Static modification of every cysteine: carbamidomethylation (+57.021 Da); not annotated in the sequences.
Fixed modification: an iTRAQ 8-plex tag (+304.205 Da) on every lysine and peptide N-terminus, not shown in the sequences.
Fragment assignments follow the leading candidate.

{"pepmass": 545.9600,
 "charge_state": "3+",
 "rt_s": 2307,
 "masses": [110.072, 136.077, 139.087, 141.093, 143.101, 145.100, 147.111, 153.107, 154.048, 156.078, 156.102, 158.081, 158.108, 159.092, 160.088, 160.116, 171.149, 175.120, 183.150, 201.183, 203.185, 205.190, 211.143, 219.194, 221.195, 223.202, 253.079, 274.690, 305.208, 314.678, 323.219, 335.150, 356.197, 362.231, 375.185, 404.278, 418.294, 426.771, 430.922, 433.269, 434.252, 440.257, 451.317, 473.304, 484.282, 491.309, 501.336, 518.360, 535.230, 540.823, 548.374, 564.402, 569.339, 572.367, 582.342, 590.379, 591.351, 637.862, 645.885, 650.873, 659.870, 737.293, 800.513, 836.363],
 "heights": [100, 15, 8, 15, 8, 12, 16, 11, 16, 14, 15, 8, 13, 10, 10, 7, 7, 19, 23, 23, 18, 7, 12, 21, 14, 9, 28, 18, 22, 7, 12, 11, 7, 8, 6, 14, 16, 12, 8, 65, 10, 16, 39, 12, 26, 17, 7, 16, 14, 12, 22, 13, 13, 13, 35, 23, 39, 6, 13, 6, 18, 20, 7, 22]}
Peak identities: 175.120: y1 +R, 335.150: y2 +C, 535.230: y4 +AE, 737.293: y6 +SD, 836.363: y7 +V, 404.278: b1 +V, 491.309: b2 +S, 590.379: b3 +V, 800.513: b5 +PI, 473.304: b2-H2O, 572.367: b3-H2O
Peptide: VSVPIVSDAECR
How sure: confident, 99%
PTMs: only the fixed ones; Error: -1.4 ppm; Explained intensity: 16%; Bonds covered: 8 of 11

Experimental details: The material is from Penaeus vannamei. Recorded for this sample: material: hepatopancreas; treatment: white spot syndrome virus infection; time: 12 h post infection. Proteolysis: trypsin. Acquired on Q Exactive HF.